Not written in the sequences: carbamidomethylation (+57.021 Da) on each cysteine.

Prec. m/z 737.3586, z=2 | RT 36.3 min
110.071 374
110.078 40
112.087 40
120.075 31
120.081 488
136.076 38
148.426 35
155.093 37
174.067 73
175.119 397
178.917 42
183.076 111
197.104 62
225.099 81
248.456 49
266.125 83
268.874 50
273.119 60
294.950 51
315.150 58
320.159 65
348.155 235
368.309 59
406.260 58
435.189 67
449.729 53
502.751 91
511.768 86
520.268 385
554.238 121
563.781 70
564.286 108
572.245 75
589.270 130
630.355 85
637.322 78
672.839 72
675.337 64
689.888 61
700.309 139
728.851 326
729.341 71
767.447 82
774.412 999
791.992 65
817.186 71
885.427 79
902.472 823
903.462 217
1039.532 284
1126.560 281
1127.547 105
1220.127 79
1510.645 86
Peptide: [Acetyl]-SAFSHQGSIQVDR (near certain, 99%)
Chemical formula: C62H96N20O22
Calculated monoisotopic mass: 1472.7008 Da
Precursor mass error: +1.2 ppm
Intensity explained: 74%
Backbone bonds with an ion: 8 of 12
Protein match: Cytochrome P450 4A22 (CYP4A22, Q5TCH4)
Location: 200-212
Neutral mass: 1472.703 Da
Residues the ladder does not order: G7-S8, I9-D12
Peak identities:
110.071 Imm-H
112.087 Imm-R-NH3
120.081 Imm-F
175.119 y1
183.076 b2-H2O
197.104 int. SH-CO
225.099 int. SH
266.125 int. HQ
273.119 y2-NH3
320.159 a3
348.155 b3
435.189 b4
520.268 y9 2+
554.238 b5-H2O
563.781 y10 2+
572.245 b5
630.355 y5
637.322 y11 2+
672.839 y12 2+
700.309 b6
728.851 prec-NH3 2+
774.412 y7
902.472 y8
1039.532 y9
1126.560 y10

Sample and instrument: The sample was prepared from Homo sapiens. Proteolysis: trypsin. Fragmentation method: HCD.